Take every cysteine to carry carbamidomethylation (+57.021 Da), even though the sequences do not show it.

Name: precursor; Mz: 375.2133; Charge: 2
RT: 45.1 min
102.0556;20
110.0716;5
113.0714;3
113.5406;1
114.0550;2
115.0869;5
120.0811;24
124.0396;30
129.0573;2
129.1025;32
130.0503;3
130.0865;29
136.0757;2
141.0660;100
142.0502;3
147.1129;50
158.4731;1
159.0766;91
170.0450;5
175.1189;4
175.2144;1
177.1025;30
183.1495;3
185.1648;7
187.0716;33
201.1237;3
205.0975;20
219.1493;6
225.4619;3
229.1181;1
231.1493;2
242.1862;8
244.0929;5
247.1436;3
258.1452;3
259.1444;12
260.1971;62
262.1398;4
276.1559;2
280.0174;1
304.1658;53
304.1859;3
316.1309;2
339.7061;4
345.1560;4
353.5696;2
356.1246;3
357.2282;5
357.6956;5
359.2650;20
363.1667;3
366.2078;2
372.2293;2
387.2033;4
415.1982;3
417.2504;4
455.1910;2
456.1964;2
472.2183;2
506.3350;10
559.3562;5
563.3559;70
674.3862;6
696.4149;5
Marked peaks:
Imm-E: 102.0556
Imm-F: 120.0811
y1-H2O: 129.1025
y1-NH3: 130.0865
y1: 147.1129
a2: 159.0766
GF-CO internal: 177.1025
b2: 187.0716
GF internal: 205.0975
FV-CO internal: 219.1493
y2-H2O: 242.1862
b3: 244.0929
FV internal: 247.1436
y2: 260.1971
GFV internal: 304.1658
y3: 359.2650
prec-H2O++: 366.2078
GFVL internal: 417.2504
b5-H2O: 472.2183
y4: 506.3350
y5: 563.3559
y6-H2O: 674.3862
Rank 1: GEGFVLK (0.99)
PTMs: none; Formula: C35H56N8O10; Calculated mass: 748.4119 Da; Explained intensity: 69%; Bond coverage: 5 of 6; Measured neutral mass: 748.412 Da; Order not shown by the fragments: G1-E2

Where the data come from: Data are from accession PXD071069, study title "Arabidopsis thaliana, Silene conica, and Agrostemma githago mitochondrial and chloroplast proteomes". Conditions of this sample: organism: Arabidopsis thaliana; strain: Col-0; material: purified chloroplasts from rosette leaves; time: about 9 weeks after sowing; medium: potting mix, short day (10 h light); extract: PreOmics iST lysis, S-trap tryptic digest. Proteolysis: trypsin. Acquisition: HCD on Q Exactive HF.